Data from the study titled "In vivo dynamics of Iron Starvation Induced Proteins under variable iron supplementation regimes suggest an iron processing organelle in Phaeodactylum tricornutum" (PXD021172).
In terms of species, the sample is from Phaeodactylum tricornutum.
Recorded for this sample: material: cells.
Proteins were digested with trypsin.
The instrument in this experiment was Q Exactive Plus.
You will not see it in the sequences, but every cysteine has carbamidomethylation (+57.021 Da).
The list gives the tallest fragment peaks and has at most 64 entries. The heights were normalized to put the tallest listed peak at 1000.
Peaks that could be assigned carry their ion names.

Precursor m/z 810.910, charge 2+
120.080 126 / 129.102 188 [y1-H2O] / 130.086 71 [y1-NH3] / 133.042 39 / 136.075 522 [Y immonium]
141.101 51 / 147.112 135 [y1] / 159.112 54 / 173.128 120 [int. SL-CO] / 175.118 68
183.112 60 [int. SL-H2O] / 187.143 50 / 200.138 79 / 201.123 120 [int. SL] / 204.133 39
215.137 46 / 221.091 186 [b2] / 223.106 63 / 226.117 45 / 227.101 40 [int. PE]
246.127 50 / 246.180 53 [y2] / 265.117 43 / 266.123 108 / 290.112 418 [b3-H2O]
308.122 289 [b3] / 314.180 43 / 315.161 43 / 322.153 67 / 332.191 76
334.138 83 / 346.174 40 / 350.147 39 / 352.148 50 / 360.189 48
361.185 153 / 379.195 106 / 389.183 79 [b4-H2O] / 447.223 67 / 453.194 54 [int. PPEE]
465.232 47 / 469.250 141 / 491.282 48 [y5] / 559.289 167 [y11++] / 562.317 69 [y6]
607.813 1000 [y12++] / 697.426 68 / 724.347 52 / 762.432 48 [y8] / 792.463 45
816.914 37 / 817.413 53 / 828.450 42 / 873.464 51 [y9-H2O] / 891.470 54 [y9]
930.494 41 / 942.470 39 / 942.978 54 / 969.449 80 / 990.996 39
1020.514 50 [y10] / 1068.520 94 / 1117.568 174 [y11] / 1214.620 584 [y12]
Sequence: YGSVPPEESLASSAVK [99%]
PTMs: none
Molecular formula: C71H113N17O26
Bond coverage: 11 of 15
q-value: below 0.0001
Protein match: Pyruvate kinase (PK3, Q2TSW8)
Location: 389-404
Taxon: Phaeodactylum tricornutum
Order not shown by the fragments: Y1-G2, S9-L10, S12-A14